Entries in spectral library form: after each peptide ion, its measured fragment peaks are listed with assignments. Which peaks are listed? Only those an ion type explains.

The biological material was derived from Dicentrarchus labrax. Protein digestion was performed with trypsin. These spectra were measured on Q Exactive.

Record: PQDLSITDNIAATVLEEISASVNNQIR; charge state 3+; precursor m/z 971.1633
226.118(1964) <b2>
243.134(3176) <int(LE)>
259.092(2217) <int(EE)>
288.202(1749) <y2>
341.145(2263) <b3>
454.228(1946) <b4>
541.261(1838) <b5>
644.347(4075) <y5>
654.344(2542) <b6>
743.418(1783) <y6>
830.446(9155) <y7>
901.484(6919) <y8>
984.462(1992) <b9>
988.516(10000) <y9>
1097.547(2783) <b10>
1101.601(3137) <y10>
1230.631(1587) <y11>
1322.666(2817) <b13-H2O>
1359.680(2260) <y12>
1472.767(2003) <y13>
ID confidence: strong, 90%

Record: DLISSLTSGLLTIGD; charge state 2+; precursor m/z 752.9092
134.044(1886) <y1>
171.113(1599) <int(GL)>
187.144(3843) <int(LT-CO)>
191.066(4211) <y2>
201.123(10000) <a2>
215.138(3521) <int(LT)>
227.175(890) <int(LI)>
229.118(8447) <b2>
272.159(1017) <int(TIG)>
304.149(1948) <y3>
342.201(3123) <b3>
405.199(783) <y4>
411.222(1583) <b4-H2O>
429.234(1155) <b4>
498.254(2224) <b5-H2O>
518.282(867) <y5>
611.339(1338) <b6-H2O>
712.385(1001) <b7-H2O>
856.436(1155) <b9-H2O>
ID confidence: very strong, 99%

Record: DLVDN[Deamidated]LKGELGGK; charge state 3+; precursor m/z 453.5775
102.055(619) <immonium E>
129.102(5034) <y1-H2O>
130.086(1366) <y1-NH3>
147.113(2246) <y1>
187.108(567) <y2-NH3>
201.123(10000) <a2>
204.134(406) <y2>
229.118(1787) <b2>
261.157(428) <y3>
374.239(826) <y4>
401.243(1169) <y8^2>
458.758(630) <y9^2>
516.273(406) <y10^2>
560.304(2015) <y6>
565.806(373) <y11^2>
566.305(380) <y11^2+i>
688.399(1404) <y7>
801.479(533) <y8>
ID confidence: very strong, 99%